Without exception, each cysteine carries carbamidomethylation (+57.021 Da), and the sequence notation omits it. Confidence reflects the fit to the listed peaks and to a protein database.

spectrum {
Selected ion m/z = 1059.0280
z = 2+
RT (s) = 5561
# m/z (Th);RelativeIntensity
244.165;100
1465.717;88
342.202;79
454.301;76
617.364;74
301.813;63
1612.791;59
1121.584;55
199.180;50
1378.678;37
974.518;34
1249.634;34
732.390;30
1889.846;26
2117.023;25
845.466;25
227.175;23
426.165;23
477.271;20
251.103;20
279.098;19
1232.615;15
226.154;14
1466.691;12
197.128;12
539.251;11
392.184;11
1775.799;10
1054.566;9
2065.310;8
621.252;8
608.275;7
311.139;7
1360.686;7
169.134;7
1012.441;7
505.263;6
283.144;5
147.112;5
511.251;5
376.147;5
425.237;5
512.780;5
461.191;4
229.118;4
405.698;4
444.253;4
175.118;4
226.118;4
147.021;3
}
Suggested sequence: IIDYFSEQFEIDYPLPK (99%)
Chemical formula: C102H145N19O30 | Calculated mass: 2116.0405 Da | Precursor mass error: +0.5 ppm | Matched intensity: 80% | Protein match: Leukotriene A-4 hydrolase homolog (SMACR_09169, A0A8S9A0X3) | Position in protein: 392-408 | Organism: Sordaria macrospora | Stretches of unproven order: P14-L15
Annotated peaks: 147.112 y1 | 199.180 a2 | 226.154 y2-H2O | 227.175 b2 | 229.118 int(ID) | 244.165 y2 | 251.103 int(DY-CO) | 279.098 int(DY) | 283.144 int(YF-CO) | 311.139 int(YF) | 342.202 b3 | 376.147 int(DYP) | 392.184 int(IDY) | 426.165 int(DYF) | 454.301 y4 | 477.271 a4 | 505.263 b4 | 539.251 int(IDYF) | 617.364 y5 | 732.390 y6 | 845.466 y7 | 974.518 y8 | 1121.584 y9 | 1232.615 y10-NH3 | 1249.634 y10 | 1360.686 y11-H2O | 1378.678 y11 | 1465.717 y12 | 1612.791 y13

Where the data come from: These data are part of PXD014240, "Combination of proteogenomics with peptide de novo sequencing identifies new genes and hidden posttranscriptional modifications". Species sampled: Sordaria macrospora. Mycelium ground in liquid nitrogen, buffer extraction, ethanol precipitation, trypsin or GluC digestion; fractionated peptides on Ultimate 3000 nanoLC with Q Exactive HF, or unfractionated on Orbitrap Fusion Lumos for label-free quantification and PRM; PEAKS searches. Sample details: strain: R19027 (wild type); genotype: wild type; genome: PRJNA391581; material: mycelium; time: 7 days; medium: BMM liquid medium; method: trypsin digestion, pH 8. Enzyme: trypsin.